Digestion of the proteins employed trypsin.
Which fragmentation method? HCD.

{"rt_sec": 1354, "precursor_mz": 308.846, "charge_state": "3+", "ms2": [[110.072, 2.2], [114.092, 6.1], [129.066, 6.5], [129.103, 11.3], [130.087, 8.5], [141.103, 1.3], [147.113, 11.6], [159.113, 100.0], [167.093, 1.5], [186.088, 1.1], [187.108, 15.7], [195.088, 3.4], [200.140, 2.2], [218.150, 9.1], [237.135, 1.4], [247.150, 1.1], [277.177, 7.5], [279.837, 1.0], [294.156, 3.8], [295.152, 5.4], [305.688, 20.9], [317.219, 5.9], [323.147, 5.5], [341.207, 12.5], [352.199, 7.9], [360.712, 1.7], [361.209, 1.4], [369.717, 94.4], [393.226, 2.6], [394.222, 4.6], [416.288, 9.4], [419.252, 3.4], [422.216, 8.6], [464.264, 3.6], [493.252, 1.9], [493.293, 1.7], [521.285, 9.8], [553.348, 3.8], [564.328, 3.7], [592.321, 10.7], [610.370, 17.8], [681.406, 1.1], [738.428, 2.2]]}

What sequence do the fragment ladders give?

Precursor m/z = 308.846, charge = 3+, neutral mass = 923.516 Da.

The y ions, taken from the C-terminus, build up from water plus a proton (19.018):
y1 147.113: +128.095 = K
y2 218.150: +71.037 = A
y3 317.219: +99.069 = V
y4 416.288: +99.069 = V
y5 553.348: +137.060 = H
y6 610.370: +57.022 = G
y7 681.406: +71.036 = A
y8 738.428: +57.022 = G
Last y -> MH+ (whole peptide): 186.10 = a gap that may be W, or S + V (this step gives no order)

What the steps support is [gap 186.10]GAGHVVAK; they leave the rest open.

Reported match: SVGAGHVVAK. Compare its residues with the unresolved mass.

186.10: SV, 186.100 by calculation
Total: 923.519 Da calculated, 923.516 Da from the precursor.

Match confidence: confident, 99%
Fragment annotation:
- 147.113: y1
- 218.150: y2
- 317.219: y3
- 159.113: y3++
- 416.288: y4
- 553.348: y5
- 277.177: y5++
- 610.370: y6
- 305.688: y6++
- 681.406: y7
- 341.207: y7++
- 738.428: y8
- 369.717: y8++
- 419.252: y9++
- 279.837: y9+++
- 187.108: b2
- 129.103: y1-H2O
- 130.087: y1-NH3
- 200.140: y2-H2O
- 129.066: int(GA)
- 167.093: int(GH-CO)
- 186.088: int(GAG)
- 195.088: int(GH)
- 237.135: int(HV)
- 294.156: int(GHV)
- 323.147: int(GAGH)
- 393.226: int(GHVV)
- 110.072: H immonium